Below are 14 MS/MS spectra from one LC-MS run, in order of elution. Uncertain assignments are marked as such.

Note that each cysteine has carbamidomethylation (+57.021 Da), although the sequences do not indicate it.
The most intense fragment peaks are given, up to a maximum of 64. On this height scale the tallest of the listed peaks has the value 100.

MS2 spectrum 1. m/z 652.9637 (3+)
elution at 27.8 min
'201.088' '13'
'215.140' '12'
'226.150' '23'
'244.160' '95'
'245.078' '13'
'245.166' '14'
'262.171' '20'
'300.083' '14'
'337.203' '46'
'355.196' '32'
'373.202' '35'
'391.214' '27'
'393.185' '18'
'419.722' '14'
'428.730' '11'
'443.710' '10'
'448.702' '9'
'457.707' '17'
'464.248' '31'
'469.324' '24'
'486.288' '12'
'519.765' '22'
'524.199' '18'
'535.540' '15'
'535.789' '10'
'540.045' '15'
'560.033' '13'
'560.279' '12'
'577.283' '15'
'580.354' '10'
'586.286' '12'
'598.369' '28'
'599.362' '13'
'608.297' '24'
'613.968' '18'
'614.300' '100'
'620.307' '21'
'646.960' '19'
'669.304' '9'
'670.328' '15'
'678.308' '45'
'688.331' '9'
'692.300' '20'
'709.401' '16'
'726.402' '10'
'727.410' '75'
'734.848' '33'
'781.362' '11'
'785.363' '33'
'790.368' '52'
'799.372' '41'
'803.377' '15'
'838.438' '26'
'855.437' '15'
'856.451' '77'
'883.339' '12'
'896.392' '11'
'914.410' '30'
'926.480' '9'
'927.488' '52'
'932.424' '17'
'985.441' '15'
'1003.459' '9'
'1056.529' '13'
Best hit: EK(+4.03)EIS(+79.97)DDEAEEEK(+4.03)GEK(+4.03) (0.99)
PTMs: a SILAC label on K2, phosphorylation on S5, a SILAC label on K13 and a SILAC label on K16 | Error: +2.8 ppm | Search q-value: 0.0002
Annotated peaks:
244.160	b2-H2O
856.451	y7
727.410	y6
790.368	b14-H3PO4++
927.488	y8
337.203	y3
678.308	y12-H3PO4++
799.372	y14-H3PO4++
373.202	b3-H2O
734.848	y13-H3PO4++
464.248	y8++
914.410	y15++
598.369	y5
391.214	b3
838.438	y7-H2O
469.324	y4
519.765	y9-H2O++
620.307	parent-H3PO4+++
262.171	b2
646.960	parent-H2O+++
932.424	b8-H3PO4
709.401	y6-H2O
803.377	b7-H3PO4
577.283	y10-H2O++
419.722	y7-H2O++
201.088	int(EA)
245.078	int(DE)
1056.529	y9
586.286	y10++
486.288	b4-H2O
883.339	b7-H2O
428.730	y7++
580.354	y5-H2O
1003.459	b9-H3PO4

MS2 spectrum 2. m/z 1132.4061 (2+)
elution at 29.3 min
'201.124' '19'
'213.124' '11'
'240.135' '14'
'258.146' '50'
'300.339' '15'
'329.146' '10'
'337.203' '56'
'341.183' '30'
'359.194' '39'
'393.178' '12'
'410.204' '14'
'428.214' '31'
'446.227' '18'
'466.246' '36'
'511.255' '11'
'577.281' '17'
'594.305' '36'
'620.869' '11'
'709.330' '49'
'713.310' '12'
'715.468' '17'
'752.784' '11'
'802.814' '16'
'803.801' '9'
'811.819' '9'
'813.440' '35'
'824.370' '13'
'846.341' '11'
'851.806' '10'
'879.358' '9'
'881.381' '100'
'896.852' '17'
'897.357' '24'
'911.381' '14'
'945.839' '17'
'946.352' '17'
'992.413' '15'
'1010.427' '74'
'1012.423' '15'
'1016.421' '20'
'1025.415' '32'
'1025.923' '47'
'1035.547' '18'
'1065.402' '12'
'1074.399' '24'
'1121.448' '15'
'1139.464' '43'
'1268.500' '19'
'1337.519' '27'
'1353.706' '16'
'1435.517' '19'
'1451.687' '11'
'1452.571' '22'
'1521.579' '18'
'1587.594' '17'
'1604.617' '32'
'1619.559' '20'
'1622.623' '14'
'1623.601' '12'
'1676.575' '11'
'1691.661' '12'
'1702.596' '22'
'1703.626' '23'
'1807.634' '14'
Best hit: TGVTSTS(+79.97)DS(+79.97)EEEGDDQEGEK(+4.03) (0.85); TGVTST(+79.97)SDS(+79.97)EEEGDDQEGEK(+4.03) (0.10)
PTMs: phosphorylation on S7, phosphorylation on S9 and a SILAC label on K20 | Error: +4.4 ppm | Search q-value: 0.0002
Annotated peaks (best match):
881.381	y8
1010.427	y9
337.203	y3
258.146	b3
709.330	y6
1139.464	y10
359.194	b4
594.305	y5
466.246	y4
428.214	b5-H2O
341.183	b4-H2O
1337.519	y12-H3PO4
1452.571	y13-H3PO4
1619.559	y14-H3PO4
1268.500	y11
1435.517	y12
201.124	int(VT)
446.227	b5
577.281	y5-NH3
992.413	y9-H2O
1121.448	y10-H2O
240.135	b3-H2O
1807.634	y16-H3PO4
824.370	y7

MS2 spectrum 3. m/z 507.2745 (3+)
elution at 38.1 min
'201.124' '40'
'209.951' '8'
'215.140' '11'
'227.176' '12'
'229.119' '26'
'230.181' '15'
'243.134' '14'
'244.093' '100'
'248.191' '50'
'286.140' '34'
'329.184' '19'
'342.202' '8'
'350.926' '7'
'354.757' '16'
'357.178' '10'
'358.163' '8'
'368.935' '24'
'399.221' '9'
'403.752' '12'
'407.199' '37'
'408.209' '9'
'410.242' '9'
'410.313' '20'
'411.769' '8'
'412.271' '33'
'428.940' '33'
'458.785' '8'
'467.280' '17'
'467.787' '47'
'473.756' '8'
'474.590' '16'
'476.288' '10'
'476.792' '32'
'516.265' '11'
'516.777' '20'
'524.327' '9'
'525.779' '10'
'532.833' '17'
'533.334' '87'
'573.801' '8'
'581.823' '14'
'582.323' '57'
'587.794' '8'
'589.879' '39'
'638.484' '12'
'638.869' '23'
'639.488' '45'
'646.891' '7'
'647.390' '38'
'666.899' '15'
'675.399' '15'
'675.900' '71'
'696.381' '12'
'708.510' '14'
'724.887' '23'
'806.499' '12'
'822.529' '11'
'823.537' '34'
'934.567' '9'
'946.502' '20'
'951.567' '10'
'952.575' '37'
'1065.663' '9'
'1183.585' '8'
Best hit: AGDLLEDS(+79.97)PK(+4.03)R(+6.02)PK(+4.03) (0.99)
PTMs: phosphorylation on S8, a SILAC label on K10, a heavy SILAC label on R11 and a SILAC label on K13 | Error: +1.7 ppm | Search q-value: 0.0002
Annotated peaks:
244.093	b3
533.334	y9-H3PO4++
675.900	y12-H3PO4++
582.323	y9++
248.191	y2
639.488	y5
201.124	int(DL-CO)
589.879	y10-H3PO4++
647.390	y11-H3PO4++
952.575	y8-H3PO4
286.140	int(GDL)
823.537	y7-H3PO4
412.271	y7-H3PO4++
476.792	y8-H3PO4++
229.119	int(DL)
638.869	y10++
724.887	y12++
410.313	y3
516.777	y8-H2O++
329.184	a4
354.757	y6-H3PO4++
230.181	y2-H2O
708.510	y6-H3PO4
243.134	int(LE)
227.176	int(LL)
403.752	y6++
696.381	y11++
215.140	int(LE-CO)
525.779	y8++
357.178	b4
1065.663	y9-H3PO4
342.202	int(DLL)
358.163	int(LED)
573.801	y9-NH3++

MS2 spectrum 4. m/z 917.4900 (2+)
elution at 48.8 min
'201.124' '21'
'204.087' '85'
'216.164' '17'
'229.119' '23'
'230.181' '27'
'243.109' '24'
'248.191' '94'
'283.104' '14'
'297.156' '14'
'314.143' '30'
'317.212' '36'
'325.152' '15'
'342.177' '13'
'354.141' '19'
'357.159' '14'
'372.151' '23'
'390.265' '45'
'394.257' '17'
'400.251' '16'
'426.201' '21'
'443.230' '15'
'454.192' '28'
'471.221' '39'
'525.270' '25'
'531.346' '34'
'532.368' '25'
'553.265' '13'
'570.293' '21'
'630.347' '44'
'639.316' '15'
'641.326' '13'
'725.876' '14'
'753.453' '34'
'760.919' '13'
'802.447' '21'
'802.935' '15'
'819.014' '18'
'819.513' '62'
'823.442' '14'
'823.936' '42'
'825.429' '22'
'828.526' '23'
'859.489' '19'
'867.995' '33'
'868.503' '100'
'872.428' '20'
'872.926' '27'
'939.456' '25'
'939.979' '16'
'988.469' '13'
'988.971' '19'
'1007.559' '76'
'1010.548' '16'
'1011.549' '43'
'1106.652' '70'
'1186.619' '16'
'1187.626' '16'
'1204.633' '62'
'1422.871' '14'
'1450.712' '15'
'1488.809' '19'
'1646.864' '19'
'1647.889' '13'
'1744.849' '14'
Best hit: K(+4.03)T(+79.97)PSK(+4.03)PPAQLS(+79.97)PSVPK(+4.03) (0.90)
PTMs: a SILAC label on K1, phosphorylation on T2, a SILAC label on K5, phosphorylation on S11 and a SILAC label on K16 | Error: +3.4 ppm | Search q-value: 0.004
Annotated peaks:
868.503	parent-H3PO4++
248.191	y2
1106.652	y11-H3PO4
1204.633	y11
630.347	b5
317.212	int(PSK(+4.03))
531.346	y5
314.143	b2
230.181	y2-H2O
532.368	b5-H3PO4
802.447	y15-H3PO4++
1488.809	b14-H3PO4
216.164	b2-H3PO4
1187.626	y11-H2O isotope
400.251	b4-H3PO4
1186.619	y11-H2O
297.156	int(PAQ)
1422.871	y14-H3PO4
760.919	y14++

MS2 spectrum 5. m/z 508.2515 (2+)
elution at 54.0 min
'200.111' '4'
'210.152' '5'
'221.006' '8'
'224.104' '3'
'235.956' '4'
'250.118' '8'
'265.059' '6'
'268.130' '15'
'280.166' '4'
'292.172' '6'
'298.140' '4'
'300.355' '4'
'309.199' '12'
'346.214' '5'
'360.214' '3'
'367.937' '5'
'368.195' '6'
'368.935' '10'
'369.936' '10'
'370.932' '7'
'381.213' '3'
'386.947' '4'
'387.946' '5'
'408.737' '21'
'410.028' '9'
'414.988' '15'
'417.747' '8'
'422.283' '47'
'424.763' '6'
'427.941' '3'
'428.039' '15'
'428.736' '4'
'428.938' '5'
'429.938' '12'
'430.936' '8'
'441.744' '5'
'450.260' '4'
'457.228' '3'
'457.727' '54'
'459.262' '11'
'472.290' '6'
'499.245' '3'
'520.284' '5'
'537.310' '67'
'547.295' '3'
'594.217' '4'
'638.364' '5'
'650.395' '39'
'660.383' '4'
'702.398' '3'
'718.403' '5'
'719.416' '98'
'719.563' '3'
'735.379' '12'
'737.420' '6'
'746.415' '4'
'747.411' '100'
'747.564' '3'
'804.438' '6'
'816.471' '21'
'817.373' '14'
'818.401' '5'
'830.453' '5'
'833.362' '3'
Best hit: TPS(+79.97)IDLQR(+6.02) (0.98)
PTMs: phosphorylation on S3 and a heavy SILAC label on R8 | Error: +4.1 ppm
Annotated peaks:
719.416	y6-H3PO4
537.310	y4
457.727	y7++
422.283	y3
650.395	y5
408.737	y7-H3PO4++
816.471	y7-H3PO4
268.130	b3-H3PO4
309.199	y2
459.262	parent-H3PO4++
265.059	int(PS(+79.97))
292.172	y2-NH3
520.284	y4-NH3
594.217	b5
381.213	b4-H3PO4
499.245	parent-H2O++
360.214	y6-H3PO4++

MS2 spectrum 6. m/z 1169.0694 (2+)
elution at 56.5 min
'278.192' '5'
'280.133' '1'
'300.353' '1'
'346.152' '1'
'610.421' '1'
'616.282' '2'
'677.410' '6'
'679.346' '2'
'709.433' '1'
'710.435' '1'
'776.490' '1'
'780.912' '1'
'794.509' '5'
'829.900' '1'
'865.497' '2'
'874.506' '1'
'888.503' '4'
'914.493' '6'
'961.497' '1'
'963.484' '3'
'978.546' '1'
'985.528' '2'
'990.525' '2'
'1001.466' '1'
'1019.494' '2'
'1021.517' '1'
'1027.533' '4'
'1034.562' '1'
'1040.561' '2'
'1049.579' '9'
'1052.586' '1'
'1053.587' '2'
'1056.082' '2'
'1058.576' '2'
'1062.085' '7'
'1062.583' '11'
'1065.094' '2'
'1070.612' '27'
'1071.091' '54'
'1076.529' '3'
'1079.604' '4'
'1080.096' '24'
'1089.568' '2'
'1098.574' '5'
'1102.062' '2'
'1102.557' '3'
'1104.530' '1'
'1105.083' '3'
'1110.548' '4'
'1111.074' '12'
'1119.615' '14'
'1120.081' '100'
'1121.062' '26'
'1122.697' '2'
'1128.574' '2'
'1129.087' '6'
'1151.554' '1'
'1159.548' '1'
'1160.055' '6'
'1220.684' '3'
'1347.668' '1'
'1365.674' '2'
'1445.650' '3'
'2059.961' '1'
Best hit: GQPEGPLPSSS(+79.97)PR(+6.02)S(+79.97)PSGLR(+6.02)PR(+6.02) (0.60); GQPEGPLPS(+79.97)SSPR(+6.02)S(+79.97)PSGLR(+6.02)PR(+6.02) (0.15); GQPEGPLPSS(+79.97)SPR(+6.02)S(+79.97)PSGLR(+6.02)PR(+6.02) (0.10)
Annotated peaks (best match):
1120.081	parent-H3PO4++
914.493	y17-H3PO4++
1160.055	parent-H2O++
794.509	y7
278.192	y2
1027.533	y19-H3PO4++
963.484	y17++
1445.650	b14-H3PO4
1076.529	y19++
1220.684	y10
1122.697	y10-H3PO4
1019.494	b11-H3PO4
679.346	b7
961.497	y8
829.900	y14++
780.912	y14-H3PO4++
2059.961	b19
610.421	y5
776.490	y7-H2O

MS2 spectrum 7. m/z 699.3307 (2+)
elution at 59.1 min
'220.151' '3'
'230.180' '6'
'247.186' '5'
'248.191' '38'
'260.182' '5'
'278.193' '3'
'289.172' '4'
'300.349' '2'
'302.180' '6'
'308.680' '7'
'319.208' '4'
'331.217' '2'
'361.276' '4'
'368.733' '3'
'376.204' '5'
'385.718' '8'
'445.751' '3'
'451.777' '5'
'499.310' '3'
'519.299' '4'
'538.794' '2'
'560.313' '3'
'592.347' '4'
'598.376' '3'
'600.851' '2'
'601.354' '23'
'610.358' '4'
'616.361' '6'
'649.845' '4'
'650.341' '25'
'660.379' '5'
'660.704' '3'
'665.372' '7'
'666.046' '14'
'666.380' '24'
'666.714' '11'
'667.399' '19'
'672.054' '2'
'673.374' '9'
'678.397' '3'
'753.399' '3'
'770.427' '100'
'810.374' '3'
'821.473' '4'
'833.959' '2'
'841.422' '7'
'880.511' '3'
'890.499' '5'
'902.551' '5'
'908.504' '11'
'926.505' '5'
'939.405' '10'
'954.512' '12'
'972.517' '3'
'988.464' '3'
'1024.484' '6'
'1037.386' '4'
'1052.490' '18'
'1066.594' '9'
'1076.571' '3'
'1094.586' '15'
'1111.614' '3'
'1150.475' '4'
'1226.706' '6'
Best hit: R(+6.02)GSS(+79.97)PGS(+79.97)LEIPK(+4.03) (0.50); R(+6.02)GS(+79.97)SPGS(+79.97)LEIPK(+4.03) (0.35)
Annotated peaks (best match):
248.191	y2
650.341	parent-H3PO4++
1052.490	b10-H3PO4
939.405	b9-H3PO4
230.180	y2-H2O
376.204	b4-H3PO4
361.276	y3
1150.475	b10
289.172	b3-H2O
1037.386	b9
220.151	b2
810.374	b8-H3PO4

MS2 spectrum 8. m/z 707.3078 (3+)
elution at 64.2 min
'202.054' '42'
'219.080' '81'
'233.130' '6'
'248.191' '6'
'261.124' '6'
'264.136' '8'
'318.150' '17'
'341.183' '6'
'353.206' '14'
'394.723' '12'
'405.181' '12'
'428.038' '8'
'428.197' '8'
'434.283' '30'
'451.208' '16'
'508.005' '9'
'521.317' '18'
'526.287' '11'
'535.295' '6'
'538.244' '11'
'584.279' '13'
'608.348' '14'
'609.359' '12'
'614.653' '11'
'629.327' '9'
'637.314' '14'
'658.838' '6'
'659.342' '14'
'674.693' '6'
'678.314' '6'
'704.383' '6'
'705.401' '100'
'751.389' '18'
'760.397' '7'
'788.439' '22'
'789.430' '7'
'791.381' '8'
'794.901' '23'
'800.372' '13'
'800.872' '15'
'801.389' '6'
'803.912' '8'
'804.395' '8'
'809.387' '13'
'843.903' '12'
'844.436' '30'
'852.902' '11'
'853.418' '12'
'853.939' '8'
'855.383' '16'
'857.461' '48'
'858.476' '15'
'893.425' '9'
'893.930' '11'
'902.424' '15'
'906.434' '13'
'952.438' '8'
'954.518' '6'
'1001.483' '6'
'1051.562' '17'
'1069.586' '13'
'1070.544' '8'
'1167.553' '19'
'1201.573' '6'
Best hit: AM(+15.99)VSPFHS(+79.97)PPST(+79.97)PSSPGVR(+6.02) (0.90)
PTMs: oxidation on M2, phosphorylation on S8, phosphorylation on T12 and a heavy SILAC label on R19 | Error: +3.5 ppm
Annotated peaks:
705.401	y7
219.080	b2
434.283	y4
788.439	y8-H3PO4
1167.553	y11
521.317	y5
318.150	b3
855.383	b8-H3PO4
353.206	y7++
608.348	y6
809.387	y15-H3PO4++
1069.586	y11-H3PO4
584.279	y11++
405.181	b4
394.723	y8-H3PO4++
852.902	y16-H3PO4++
428.197	b8-H3PO4++
952.438	b9-H3PO4
535.295	y11-H3PO4++
341.183	b4-CH4SO

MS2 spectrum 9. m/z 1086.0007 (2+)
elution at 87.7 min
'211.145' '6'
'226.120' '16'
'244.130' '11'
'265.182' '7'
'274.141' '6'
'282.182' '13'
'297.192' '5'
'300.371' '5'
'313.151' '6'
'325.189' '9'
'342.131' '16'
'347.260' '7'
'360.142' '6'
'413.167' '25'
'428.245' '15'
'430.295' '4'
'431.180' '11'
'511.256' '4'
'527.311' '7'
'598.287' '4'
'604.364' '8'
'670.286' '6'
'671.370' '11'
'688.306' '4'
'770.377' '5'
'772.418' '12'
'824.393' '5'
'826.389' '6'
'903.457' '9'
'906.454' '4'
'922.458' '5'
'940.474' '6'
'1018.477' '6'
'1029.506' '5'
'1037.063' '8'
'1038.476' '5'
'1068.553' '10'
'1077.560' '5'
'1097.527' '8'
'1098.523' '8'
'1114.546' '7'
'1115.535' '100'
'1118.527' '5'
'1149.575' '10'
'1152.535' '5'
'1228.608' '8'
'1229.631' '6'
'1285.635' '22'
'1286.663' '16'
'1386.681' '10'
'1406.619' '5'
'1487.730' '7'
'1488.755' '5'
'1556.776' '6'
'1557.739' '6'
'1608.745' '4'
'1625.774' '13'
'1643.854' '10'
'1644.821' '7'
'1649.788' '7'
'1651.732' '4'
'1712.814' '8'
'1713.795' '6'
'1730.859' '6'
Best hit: GVSVSSS(+79.97)TTGLPDMTGSVYNK(+4.03) (0.50); GVSVSS(+79.97)STTGLPDMTGSVYNK(+4.03) (0.25); GVSVS(+79.97)SSTTGLPDMTGSVYNK(+4.03) (0.20); GVS(+79.97)VSSSTTGLPDMTGSVYNK(+4.03) (0.05)
Annotated peaks (best match):
1115.535	y10
1285.635	y12
226.120	b3-H2O
428.245	y3
772.418	y7
244.130	b3
671.370	y6
1386.681	y13
325.189	b4-H2O
903.457	y8
1098.523	y10-NH3
1228.608	y11
1097.527	y10-H2O
265.182	y2
1487.730	y14
527.311	y4
211.145	int(LP)
1556.776	y15-H3PO4
1018.477	y9
274.141	int(SVS)

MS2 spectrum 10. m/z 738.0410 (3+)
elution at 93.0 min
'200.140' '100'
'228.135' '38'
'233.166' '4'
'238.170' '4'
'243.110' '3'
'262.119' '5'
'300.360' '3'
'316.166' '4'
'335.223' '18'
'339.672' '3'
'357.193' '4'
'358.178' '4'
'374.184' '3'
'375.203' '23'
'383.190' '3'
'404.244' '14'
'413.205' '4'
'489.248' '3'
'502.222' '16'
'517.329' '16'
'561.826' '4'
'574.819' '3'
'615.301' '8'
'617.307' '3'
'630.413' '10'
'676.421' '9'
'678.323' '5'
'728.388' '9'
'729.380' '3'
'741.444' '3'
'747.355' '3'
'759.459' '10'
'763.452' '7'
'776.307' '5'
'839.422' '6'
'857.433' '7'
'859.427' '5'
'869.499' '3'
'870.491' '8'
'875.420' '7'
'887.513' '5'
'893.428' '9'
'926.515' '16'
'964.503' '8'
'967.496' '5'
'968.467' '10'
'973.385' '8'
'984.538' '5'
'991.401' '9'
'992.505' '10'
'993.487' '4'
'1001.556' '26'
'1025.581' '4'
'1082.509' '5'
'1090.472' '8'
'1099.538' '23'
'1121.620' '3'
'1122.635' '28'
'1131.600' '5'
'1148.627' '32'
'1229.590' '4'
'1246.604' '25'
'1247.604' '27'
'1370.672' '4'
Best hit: R(+6.02)SLS(+79.97)MDSQVPVYSPSIDLK(+4.03) (0.55); R(+6.02)S(+79.97)LSMDSQVPVYSPSIDLK(+4.03) (0.35)
Annotated peaks (best match):
1122.635	y10
926.515	y8
992.505	b9-H3PO4
893.428	b8-H3PO4
991.401	b8
676.421	y6
973.385	b8-H2O
1090.472	b9
763.452	y7
776.307	b6
561.826	y10++
1025.581	y9
339.672	b6-H3PO4++
383.190	b7-H3PO4++

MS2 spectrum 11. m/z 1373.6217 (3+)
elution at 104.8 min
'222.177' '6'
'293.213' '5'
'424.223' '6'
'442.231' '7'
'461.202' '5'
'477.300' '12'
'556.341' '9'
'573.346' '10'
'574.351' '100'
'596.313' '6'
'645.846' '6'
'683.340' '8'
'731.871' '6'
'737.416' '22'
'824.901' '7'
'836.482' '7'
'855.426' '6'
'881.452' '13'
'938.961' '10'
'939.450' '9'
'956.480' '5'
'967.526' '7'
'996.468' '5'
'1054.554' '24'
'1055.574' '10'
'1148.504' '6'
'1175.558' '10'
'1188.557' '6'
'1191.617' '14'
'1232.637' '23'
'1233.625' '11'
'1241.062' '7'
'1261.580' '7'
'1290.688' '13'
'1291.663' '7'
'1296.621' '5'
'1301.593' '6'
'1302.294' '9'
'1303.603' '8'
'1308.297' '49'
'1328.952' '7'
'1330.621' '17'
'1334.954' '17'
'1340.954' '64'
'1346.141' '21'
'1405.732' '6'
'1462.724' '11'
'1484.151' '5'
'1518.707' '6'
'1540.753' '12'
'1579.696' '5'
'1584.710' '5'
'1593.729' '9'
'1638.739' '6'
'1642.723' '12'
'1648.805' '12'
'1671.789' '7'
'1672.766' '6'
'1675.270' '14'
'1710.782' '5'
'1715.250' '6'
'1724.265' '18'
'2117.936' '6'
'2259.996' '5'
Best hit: TSSNAS(+79.97)TISGR(+6.02)LS(+79.97)PIMTEQDDLGEGDVHSMVYPPSAAK(+4.03) (0.45); TSSNASTIS(+79.97)GR(+6.02)LS(+79.97)PIMTEQDDLGEGDVHSMVYPPSAAK(+4.03) (0.25); TSSNAST(+79.97)ISGR(+6.02)LS(+79.97)PIMTEQDDLGEGDVHSMVYPPSAAK(+4.03) (0.20)
Annotated peaks (best match):
574.351	y6
1340.954	parent-H3PO4+++
1054.554	y10
737.416	y7
1346.141	y25++
1724.265	b32-H3PO4++
1330.621	b13-H3PO4
1191.617	y11
1290.688	y12
881.452	y17++
477.300	y5
1648.805	y16
1642.723	b31-H3PO4++
1540.753	b15-H3PO4
1462.724	y14
938.961	y18++
1175.558	y22++
556.341	y6-H2O
824.901	y16++
1241.062	y23++
1671.789	b16-H3PO4
1261.580	b12
967.526	y9
836.482	y8
596.313	y11++
731.871	y14++
222.177	y2
1638.739	b15
424.223	int(PPSAA)
1148.504	b11
1405.732	y13
645.846	y12++
293.213	y3
461.202	b5
996.468	y19++
1484.151	b28-H3PO4++
2259.996	b21-H3PO4

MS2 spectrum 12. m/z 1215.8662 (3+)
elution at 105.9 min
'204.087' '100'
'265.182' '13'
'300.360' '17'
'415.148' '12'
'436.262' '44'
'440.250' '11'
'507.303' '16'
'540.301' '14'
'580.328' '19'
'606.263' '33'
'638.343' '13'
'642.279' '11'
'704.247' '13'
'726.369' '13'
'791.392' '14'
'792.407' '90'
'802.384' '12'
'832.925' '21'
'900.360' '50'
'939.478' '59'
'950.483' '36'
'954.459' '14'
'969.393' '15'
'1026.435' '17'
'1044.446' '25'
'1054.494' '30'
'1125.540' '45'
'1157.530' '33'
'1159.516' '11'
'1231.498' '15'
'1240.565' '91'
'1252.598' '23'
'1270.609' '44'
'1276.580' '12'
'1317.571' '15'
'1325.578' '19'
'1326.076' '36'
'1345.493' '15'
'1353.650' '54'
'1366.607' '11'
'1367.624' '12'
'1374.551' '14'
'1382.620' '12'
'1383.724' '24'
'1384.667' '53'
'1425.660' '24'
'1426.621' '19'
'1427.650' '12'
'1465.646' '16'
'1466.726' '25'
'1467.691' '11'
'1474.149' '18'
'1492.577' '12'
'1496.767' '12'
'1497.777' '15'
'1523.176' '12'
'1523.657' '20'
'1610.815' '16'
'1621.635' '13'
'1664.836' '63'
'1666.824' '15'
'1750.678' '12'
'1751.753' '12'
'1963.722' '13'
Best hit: VNEHGS(+79.97)PVSEDNFEEGSSPTLLDADFPDSDLNK(+4.03) (0.99)
PTMs: phosphorylation on S6 and a SILAC label on K33 | Error: +4.1 ppm | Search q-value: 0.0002
Annotated peaks:
1240.565	y11
792.407	y7
1664.836	y15
939.478	y8
1353.650	y12
900.360	b8
1125.540	y10
606.263	b6-H3PO4
1054.494	y9
1466.726	y13
832.925	y15++
1523.657	b14-H3PO4
580.328	y5
1345.493	b12
969.393	b9-H2O
540.301	int(PTLLD)
1621.635	b14
1963.722	b18-H2O
704.247	b6
265.182	y2
415.148	int(PDSD)
1492.577	b13
802.384	b8-H3PO4
1750.678	b15
642.279	int(PVSEDN)

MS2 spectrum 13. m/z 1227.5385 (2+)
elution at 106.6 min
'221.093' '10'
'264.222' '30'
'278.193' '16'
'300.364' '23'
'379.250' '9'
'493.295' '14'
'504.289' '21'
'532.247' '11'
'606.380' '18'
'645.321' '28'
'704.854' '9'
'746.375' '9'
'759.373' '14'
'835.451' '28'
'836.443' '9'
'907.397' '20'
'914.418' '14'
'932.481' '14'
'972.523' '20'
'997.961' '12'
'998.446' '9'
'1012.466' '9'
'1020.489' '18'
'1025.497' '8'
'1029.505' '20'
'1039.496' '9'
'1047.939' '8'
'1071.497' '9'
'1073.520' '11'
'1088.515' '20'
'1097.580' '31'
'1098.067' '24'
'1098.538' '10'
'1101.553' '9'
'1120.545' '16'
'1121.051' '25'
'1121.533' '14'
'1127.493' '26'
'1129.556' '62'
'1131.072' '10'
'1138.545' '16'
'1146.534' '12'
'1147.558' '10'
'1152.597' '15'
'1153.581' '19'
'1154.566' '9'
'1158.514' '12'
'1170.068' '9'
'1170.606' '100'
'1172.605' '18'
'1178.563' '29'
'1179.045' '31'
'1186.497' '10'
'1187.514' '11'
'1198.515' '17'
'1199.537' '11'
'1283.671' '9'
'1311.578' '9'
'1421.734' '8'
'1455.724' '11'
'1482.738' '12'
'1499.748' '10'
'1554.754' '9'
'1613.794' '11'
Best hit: GYLT(+79.97)DLNS(+79.97)M(+15.99)IPTHGGDINDIK(+4.03) (0.99)
PTMs: phosphorylation on T4, phosphorylation on S8, oxidation on M9 and a SILAC label on K21 | Error: +4.1 ppm | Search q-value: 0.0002
Annotated peaks:
1170.606	y11
264.222	y2
1178.563	parent-H3PO4++
645.321	b6-H3PO4
835.451	y8
1153.581	y11-NH3
606.380	y5
1152.597	y11-H2O
759.373	b7-H3PO4
493.295	y4
532.247	b5-H3PO4
1613.794	y15-H3PO4
1186.497	b10-H3PO4
1499.748	y14-H3PO4
221.093	b2
379.250	y3

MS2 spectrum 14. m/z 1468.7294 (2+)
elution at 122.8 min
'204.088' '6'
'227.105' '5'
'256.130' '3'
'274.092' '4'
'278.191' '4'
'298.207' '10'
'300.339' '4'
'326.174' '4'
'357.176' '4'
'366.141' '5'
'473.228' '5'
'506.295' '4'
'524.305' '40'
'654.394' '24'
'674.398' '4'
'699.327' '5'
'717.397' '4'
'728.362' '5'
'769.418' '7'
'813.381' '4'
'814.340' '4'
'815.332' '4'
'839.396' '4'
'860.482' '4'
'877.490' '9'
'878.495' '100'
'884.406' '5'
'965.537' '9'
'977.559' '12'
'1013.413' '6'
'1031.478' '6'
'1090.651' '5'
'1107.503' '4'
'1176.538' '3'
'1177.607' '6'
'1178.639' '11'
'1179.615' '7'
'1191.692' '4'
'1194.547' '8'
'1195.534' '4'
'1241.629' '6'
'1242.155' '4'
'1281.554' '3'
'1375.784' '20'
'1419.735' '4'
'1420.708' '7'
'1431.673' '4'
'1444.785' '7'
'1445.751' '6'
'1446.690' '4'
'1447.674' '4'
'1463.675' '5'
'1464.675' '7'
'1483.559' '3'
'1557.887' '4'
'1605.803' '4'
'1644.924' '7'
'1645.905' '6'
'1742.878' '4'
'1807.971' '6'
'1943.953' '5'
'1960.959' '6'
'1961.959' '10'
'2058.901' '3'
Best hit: TPASPSSANAFYSLS(+79.97)PSTLVPSGLPEFK(+4.03) (0.90)
PTMs: phosphorylation on S15 and a SILAC label on K28 | Error: +8.4 ppm | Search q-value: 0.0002
Annotated peaks:
878.495	y8
524.305	y4
1375.784	y13
977.559	y9
298.207	y2
1961.959	b20-H3PO4 isotope
1194.547	b12
1644.924	y16-H3PO4
1444.785	y14-H3PO4
1464.675	b15-H3PO4 isotope
1807.971	y17-H3PO4
1031.478	b11
1241.629	y24-H3PO4++
1960.959	b20-H3PO4
1090.651	y10
699.327	b8
884.406	b10
1463.675	b15-H3PO4
1191.692	y11
1419.735	parent-H3PO4++
1557.887	y15-H3PO4
1742.878	y16
357.176	b4
506.295	y4-H2O
860.482	y8-H2O
813.381	b9
2058.901	b20
1281.554	b13
256.130	int(PAS)
1176.538	b12-H2O

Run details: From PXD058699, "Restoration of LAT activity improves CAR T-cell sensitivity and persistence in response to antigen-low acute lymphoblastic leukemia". Sample source (organism): Homo sapiens. Sample conditions: strain: Jurkat (CD22BBz CAR clone) co-incubated with NALM6; material: cells; time: 15 min co-incubation; extract: phosphopeptides (TiO2 and Fe-NTA enrichment); fraction: high pH fraction 11. enzyme=trypsin. Acquisition: HCD on Q Exactive HF-X.